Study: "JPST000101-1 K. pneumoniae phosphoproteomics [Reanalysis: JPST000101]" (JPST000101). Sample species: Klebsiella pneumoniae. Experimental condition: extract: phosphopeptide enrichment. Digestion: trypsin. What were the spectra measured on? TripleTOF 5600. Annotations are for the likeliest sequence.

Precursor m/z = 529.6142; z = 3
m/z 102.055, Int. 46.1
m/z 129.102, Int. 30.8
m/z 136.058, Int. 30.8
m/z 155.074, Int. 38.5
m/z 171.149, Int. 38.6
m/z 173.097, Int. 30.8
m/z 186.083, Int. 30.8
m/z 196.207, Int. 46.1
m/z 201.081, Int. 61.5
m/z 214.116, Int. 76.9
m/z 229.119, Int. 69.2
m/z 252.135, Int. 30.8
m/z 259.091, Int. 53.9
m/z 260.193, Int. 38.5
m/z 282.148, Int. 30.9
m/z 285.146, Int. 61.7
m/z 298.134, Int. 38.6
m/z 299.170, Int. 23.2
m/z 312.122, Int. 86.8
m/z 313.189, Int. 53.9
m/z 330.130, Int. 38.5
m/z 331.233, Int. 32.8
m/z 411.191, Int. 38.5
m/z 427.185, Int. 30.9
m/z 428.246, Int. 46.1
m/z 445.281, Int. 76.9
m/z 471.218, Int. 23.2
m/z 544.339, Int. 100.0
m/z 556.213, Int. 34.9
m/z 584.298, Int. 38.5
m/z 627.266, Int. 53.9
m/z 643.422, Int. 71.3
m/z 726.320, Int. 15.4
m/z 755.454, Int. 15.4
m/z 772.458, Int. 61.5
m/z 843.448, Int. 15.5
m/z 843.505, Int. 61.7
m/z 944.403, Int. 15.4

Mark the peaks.
260.193  y2
331.233  y3
445.281  y4
544.339  y5
643.422  y6
772.458  y7
843.505  y8
944.403  b9
129.102  y1-H2O
428.246  y4-NH3
298.134  b3-H2O
427.185  b4-H2O
627.266  b6-H2O
726.320  b7-H2O
102.055  a1
229.119  int VE
259.091  int EE
299.170  int NAL
313.189  int VVN
330.130  int EEA

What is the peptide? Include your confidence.
ESVEEAVAEVVNALK
Confidence in the match: high

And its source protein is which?
Energy-dependent translational throttle protein EttA (ettA, W9BIU4), residues 88 to 102 (not unique: other genes encoding it, 3).

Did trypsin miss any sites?
There are none.

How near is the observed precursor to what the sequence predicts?
Theoretical m/z 529.6139; mass error +0.5 ppm.

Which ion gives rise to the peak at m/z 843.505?
The peak at m/z 843.505 is y8: the last 8 residues (AEVVNALK), charge 1+.